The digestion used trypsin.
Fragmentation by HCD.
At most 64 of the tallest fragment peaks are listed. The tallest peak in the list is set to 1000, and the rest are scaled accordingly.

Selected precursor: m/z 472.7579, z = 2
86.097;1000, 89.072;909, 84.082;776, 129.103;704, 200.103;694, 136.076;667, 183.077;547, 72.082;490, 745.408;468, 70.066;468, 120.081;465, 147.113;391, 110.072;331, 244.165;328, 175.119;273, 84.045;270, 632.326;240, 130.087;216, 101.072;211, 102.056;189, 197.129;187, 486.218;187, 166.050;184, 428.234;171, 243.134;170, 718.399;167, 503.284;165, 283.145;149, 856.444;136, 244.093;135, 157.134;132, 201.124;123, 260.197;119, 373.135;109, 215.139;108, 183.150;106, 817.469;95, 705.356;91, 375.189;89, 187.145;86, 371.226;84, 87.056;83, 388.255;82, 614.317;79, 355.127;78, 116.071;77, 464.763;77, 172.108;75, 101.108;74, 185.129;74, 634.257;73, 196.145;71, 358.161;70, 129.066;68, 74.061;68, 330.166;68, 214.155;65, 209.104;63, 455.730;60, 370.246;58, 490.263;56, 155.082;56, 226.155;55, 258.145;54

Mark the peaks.
E-H2O immonium at 84.045 | K-NH3 immonium at 84.082 | L/I immonium at 86.097 | Q immonium at 101.072 | K immonium at 101.108 | E immonium at 102.056 | y1-H2O at 129.103 | y1-NH3 at 130.087 | y1 at 147.113 | a2 at 172.108 | b2-NH3 at 183.077 | b2 at 200.103 | y2 at 260.197 | internal EDQ-H2O at 355.127 | internal LED at 358.161 | y3-H2O at 370.246 | y3-NH3 at 371.226 | internal EDQ at 373.135 | y3 at 388.255 | y7-H2O^2 at 428.234 | internal QLED at 486.218 | y4 at 503.284 | y5-H2O at 614.317 | y5 at 632.326 | y6 at 745.408 | y7-NH3 at 856.444

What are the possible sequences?
  AQLEDQIK (secure)

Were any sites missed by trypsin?
Count: 0.

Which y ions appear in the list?
y1, y2, y3, y4, y5 and y6.

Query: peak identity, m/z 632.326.
m/z 632.326, ion y5, the last 5 residues (EDQIK), charge 1+.